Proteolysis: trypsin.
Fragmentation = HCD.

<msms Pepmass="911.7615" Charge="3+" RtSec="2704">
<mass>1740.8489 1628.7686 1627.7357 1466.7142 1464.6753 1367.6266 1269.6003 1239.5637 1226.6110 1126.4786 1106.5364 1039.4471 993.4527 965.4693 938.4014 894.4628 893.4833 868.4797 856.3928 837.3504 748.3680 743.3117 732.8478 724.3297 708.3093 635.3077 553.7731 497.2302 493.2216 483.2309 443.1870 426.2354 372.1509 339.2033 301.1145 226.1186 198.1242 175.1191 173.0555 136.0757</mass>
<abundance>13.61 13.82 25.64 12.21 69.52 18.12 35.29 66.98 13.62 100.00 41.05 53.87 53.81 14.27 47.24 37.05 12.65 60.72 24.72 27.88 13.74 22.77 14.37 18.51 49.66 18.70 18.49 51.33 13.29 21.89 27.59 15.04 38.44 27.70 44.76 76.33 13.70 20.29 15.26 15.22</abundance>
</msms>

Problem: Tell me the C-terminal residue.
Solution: It is arginine (R).

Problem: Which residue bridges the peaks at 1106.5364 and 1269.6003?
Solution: Subtraction gives 163.0639, which matches the residue mass of tyrosine (Y) (163.0633).

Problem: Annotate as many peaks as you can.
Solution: y1 +R = 175.1191, y4 +ASC[Carbamidomethyl] = 493.2216, y6 +SQ = 708.3093, y7 +E = 837.3504, y8 +T = 938.4014, y9 +T = 1039.4471, y10 +S = 1126.4786, y11 +L = 1239.5637, y12 +Q = 1367.6266, y13 +P = 1464.6753, y13++ = 732.8478, y14 +Y = 1627.7357, b1 +[Carbamyl]-E = 173.0555, b2 +Q = 301.1145, b3 +A = 372.1509, b4 +A = 443.1870, b6 +YH = 743.3117, b7 +L = 856.3928, b8 +H = 993.4527, b8++ = 497.2302, b9 +I = 1106.5364, b9++ = 553.7731, b10 +Y = 1269.6003, b10++ = 635.3077, y13-NH3++ = 724.3297, internal PQ-CO = 198.1242, internal PQ = 226.1186, internal PQL = 339.2033, internal PQLS = 426.2354, imm Y = 136.0757

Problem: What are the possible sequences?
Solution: [Carbamyl]-EQAAYHLHIYPQLSTTESQASC[Carbamidomethyl]R
Confidence in the match: 99%
Next best: -

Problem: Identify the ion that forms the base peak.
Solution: m/z 1126.4786 is due to y10, that is, the last 10 residues (STTESQASCR), charge 1+.

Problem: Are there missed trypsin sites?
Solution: None were missed.

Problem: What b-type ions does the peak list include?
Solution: b1, b2, b3, b4, b6, b7, b8, b9 and b10.